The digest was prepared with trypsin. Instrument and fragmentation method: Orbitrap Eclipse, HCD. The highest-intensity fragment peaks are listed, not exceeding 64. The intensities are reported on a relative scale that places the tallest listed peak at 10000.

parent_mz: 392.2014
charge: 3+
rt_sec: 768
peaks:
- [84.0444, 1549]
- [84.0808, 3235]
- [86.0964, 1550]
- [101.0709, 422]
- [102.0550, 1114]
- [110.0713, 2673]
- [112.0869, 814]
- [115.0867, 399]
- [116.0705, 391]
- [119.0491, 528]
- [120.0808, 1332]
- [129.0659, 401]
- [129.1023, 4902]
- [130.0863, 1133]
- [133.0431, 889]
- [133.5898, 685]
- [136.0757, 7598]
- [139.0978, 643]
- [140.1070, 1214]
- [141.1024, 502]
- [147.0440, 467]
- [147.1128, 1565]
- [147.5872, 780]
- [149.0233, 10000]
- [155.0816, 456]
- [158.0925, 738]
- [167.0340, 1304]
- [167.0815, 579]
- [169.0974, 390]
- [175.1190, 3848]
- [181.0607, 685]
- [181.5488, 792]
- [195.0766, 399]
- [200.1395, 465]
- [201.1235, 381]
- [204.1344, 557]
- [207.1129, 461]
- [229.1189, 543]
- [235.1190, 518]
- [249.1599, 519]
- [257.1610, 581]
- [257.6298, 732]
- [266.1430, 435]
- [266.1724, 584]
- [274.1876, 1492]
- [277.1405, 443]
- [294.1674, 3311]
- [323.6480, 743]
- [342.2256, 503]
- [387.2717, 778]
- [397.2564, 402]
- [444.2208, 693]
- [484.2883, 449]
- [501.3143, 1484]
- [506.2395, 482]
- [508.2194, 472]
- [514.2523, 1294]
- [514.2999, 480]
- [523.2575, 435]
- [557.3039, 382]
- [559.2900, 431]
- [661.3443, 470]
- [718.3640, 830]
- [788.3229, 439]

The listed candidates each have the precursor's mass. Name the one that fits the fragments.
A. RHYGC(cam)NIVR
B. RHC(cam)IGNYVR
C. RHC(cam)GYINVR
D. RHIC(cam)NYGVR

A: RHYGC(cam)NIVR. How many b and y ions does each candidate match? 12 for A, 4 for B, 5 for C and 4 for D.

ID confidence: confident, 99%
Fragment ions:
86.0964 imm. L/I
110.0713 imm. H
112.0869 imm. R-NH3
133.0431 imm. C(cam)
136.0757 imm. Y
147.5872 b2^2
158.0925 y1-NH3
175.1190 y1
229.1189 b3^2
257.1610 y2-NH3
257.6298 b4^2
266.1724 a2
274.1876 y2
277.1405 b2-NH3
294.1674 b2
387.2717 y3
484.2883 y4-NH3
501.3143 y4
514.2523 b4
661.3443 y5
718.3640 y6
788.3229 b6